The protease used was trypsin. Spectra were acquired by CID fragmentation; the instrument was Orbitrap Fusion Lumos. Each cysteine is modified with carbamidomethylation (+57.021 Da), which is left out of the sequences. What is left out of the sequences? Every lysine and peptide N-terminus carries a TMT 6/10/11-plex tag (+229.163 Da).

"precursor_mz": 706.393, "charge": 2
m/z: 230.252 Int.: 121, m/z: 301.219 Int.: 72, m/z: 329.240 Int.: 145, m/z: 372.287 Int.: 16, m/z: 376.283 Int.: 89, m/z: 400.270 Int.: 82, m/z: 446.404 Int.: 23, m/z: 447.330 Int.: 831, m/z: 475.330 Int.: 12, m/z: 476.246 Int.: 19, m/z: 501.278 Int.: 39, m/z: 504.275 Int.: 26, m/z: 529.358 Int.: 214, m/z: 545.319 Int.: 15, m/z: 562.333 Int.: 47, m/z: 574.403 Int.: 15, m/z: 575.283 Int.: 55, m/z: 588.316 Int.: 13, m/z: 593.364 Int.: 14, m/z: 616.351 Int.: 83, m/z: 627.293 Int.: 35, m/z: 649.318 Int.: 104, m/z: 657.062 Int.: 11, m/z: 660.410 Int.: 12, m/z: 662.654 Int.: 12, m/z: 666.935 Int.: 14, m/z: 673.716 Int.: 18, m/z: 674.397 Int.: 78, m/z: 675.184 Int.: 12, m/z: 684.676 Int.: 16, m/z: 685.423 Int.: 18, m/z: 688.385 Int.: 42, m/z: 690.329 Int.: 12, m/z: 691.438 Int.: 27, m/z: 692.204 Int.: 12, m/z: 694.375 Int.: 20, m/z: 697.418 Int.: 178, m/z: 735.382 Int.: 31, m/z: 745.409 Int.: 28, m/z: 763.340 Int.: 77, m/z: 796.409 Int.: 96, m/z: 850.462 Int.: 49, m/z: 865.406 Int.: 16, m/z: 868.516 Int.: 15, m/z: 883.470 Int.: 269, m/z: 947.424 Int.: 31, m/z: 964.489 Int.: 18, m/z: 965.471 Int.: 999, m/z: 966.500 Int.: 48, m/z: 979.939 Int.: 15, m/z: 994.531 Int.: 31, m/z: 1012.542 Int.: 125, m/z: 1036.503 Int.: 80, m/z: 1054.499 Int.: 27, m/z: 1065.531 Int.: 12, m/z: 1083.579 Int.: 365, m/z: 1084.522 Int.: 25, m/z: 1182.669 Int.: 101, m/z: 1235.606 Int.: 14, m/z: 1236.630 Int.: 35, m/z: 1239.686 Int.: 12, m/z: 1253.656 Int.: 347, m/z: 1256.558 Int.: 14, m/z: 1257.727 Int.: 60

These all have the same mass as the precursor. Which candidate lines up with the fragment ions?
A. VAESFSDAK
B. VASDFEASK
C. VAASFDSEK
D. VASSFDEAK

VAESFSDAK, choice A. Tally of matched b and y ions: 13 for A, 6 for B, 6 for C and 8 for D.

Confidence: high
Peak assignments:
m/z 329.240: b1
m/z 372.287: a2
m/z 376.283: y1
m/z 400.270: b2
m/z 447.330: y2
m/z 545.319: y3-NH3
m/z 562.333: y3
m/z 616.351: b4
m/z 745.409: b5-H2O
m/z 796.409: y5
m/z 850.462: b6
m/z 883.470: y6
m/z 965.471: b7
m/z 994.531: y7-H2O
m/z 1012.542: y7
m/z 1036.503: b8
m/z 1065.531: y8-H2O
m/z 1083.579: y8